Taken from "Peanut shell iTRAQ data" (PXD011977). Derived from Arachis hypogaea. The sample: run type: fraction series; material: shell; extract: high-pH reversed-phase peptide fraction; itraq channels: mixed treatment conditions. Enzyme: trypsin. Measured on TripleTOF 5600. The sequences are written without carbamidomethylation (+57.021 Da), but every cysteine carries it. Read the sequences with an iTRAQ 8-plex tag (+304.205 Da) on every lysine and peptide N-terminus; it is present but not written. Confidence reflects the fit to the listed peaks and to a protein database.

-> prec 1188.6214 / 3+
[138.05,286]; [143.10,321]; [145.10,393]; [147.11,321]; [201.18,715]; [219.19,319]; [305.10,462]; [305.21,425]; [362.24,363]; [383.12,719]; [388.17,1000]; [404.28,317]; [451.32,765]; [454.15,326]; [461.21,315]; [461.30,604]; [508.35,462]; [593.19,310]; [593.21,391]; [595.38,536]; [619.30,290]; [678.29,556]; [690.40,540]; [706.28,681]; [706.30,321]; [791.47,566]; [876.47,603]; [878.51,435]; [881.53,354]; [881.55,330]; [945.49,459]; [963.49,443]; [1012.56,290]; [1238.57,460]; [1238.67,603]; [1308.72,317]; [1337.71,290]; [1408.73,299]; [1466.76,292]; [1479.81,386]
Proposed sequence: GVTQGESFGAVESVKATSDINSPVSGK (0.90)
Mods: only the fixed ones | Elemental formula: C133[13C]21H255N40[15N]3O52 | Calculated mass: 3562.9247 Da | Precursor error: -23.1 ppm | Intensity explained: 32% | Bonds covered: 11 of 26 | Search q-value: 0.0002 | Source protein: Glycine cleavage system H protein (Ahy_A04g020187, A0A445DHE6) | Order taken from the database: T3-Q4, G5-E6, F8-V11, S13-K15, A16-V24
Marked peaks: {"b1": 362.24, "y1": 451.32, "b2": 461.30, "y2": 508.35, "y3": 595.38, "b4": 690.40, "b6": 876.47, "b7-H2O": 945.49, "b7": 963.49, "b11": 1337.71, "b12": 1466.76, "y12": 1479.81}